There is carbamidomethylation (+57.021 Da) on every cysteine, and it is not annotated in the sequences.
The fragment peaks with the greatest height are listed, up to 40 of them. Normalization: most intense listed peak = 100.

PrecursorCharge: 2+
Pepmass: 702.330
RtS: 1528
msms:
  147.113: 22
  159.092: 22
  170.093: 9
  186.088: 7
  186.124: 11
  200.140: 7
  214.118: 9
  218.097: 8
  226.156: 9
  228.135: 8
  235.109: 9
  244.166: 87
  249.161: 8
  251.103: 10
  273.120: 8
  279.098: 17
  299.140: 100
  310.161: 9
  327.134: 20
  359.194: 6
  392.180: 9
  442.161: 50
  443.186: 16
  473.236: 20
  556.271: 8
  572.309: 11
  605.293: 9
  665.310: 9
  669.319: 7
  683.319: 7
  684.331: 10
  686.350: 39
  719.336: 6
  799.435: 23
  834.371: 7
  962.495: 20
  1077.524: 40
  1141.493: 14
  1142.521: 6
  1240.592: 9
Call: YYDYINVNDPK
Confidence: firm, 99%
Other candidates: nothing close
Modifications: none
Monoisotopic mass: 1402.6405 Da
Explained intensity: 76%
Cleavages seen: 10 of 10
Observed mass: 1402.645 Da
Order taken from the database: none
Ion assignments: {"y1": 147.11, "int. NV-28": 186.12, "int. IN-28": 200.14, "int. NV": 214.12, "y2-18": 226.16, "int. IN": 228.14, "y2": 244.17, "int. YD-28": 251.10, "int. YD": 279.10, "a2": 299.14, "b2": 327.13, "y3": 359.19, "int. DYI": 392.18, "b3": 442.16, "y4": 473.24, "y5": 572.31, "y6-17": 669.32, "y6": 686.35, "y7": 799.44, "y8": 962.50, "y9": 1077.52, "y10": 1240.59}

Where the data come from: Digest: trypsin. Fragmentation was carried out by HCD.